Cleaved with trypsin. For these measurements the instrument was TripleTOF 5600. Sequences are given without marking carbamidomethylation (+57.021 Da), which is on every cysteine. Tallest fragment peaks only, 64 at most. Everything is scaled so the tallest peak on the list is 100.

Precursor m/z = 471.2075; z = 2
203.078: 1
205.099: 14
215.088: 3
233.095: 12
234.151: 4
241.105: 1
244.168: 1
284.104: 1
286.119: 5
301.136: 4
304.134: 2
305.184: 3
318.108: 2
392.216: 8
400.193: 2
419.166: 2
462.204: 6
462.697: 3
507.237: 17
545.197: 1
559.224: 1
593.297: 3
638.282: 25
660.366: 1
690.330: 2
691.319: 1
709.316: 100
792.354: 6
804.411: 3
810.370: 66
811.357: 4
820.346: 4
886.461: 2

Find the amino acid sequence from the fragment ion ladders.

Precursor m/z 471.2075 at 2+ works out to 940.400 Da neutral mass.

y series read C-terminus first; origin at water plus a proton (19.018):
y ion 305.184: +286.166 = an open gap
y ion 392.216: +87.032 = S
y ion 507.237: +115.021 = D
y ion 638.282: +131.045 = M
y ion 709.316: +71.034 = A
y ion 810.370: +101.054 = T
MH+ - last y ion: 131.04 = M

Take a proton (1.007) as the start and read the b series from the N-terminus:
b2 233.095: +232.088 = tentatively M + T, order unknown
b3 304.134: +71.039 = A

That gives MTAMDS[286.166 Da]; these steps do not settle the rest.

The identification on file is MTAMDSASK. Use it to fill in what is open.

ASK weighs 286.164, for the gap of 286.166.
The whole peptide comes to 940.399 Da, against 940.400 measured.

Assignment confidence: very high
Peak assignments: 709.32 y(7); 810.37 y(8); 638.28 y(6); 507.24 y(5); 205.10 a(2); 233.10 b(2); 392.22 y(4); 462.20 parent-H2O(2+); 792.35 y(8)-H2O; 286.12 b(3)-H2O; 215.09 b(2)-H2O; 305.18 y(3); 462.70 parent-NH3(2+); 304.13 b(3); 691.32 y(7)-H2O